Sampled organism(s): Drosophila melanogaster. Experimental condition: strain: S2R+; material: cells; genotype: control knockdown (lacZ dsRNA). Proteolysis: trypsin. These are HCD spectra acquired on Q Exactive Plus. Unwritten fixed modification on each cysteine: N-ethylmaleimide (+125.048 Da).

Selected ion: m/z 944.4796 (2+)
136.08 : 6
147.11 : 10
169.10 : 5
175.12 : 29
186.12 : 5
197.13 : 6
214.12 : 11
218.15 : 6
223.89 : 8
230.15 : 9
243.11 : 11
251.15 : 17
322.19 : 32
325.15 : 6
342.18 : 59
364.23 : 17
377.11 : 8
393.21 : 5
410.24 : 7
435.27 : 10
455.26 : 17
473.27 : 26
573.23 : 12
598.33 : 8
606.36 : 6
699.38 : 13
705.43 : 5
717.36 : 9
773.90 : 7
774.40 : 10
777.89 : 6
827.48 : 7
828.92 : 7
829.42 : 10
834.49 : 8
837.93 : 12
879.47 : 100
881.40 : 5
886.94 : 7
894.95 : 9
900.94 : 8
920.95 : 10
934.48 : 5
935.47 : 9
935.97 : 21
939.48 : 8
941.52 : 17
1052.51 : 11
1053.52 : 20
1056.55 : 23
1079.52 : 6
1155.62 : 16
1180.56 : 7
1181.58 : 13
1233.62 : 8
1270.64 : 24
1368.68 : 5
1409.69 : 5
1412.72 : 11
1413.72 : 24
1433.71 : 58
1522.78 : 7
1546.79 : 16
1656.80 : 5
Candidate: VNQIYDVDNKTYLFR - 99%
Molecular formula: C86H130N22O26; Monoisotopic mass: 1886.9527 Da; Mass error: -4.2 ppm; Share of listed intensity explained: 54%; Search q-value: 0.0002; Precursor neutral mass: 1886.945 Da; Order not shown by the fragments: none
Annotated peaks:
| m/z | ion |
|---|---|
| 342.18 | b3 |
| 1433.71 | y11 |
| 322.19 | y2 |
| 175.12 | y1 |
| 1270.64 | y10 |
| 1056.55 | y8 |
| 935.97 | precursor-17^2 |
| 941.52 | y7 |
| 455.26 | b4 |
| 1546.79 | y12 |
| 1155.62 | y9 |
| 699.38 | y5 |
| 837.93 | y13^2 |
| 243.11 | int(NQ) |
| 214.12 | b2 |
| 829.42 | y13-17^2 |
| 435.27 | y3 |
| 774.40 | y12^2 isotope |
| 717.36 | y11^2 |
| 230.15 | int(KT) |
| 894.95 | y14^2 |
| 935.47 | precursor-18^2 |
| 598.33 | y4 |
| 828.92 | y13-18^2 |
| 827.48 | y6 |
| 773.90 | y12^2 |
| 136.08 | immonium Y |
| 325.15 | b3-17 |
| 393.21 | int(KTY) |
| 186.12 | a2 |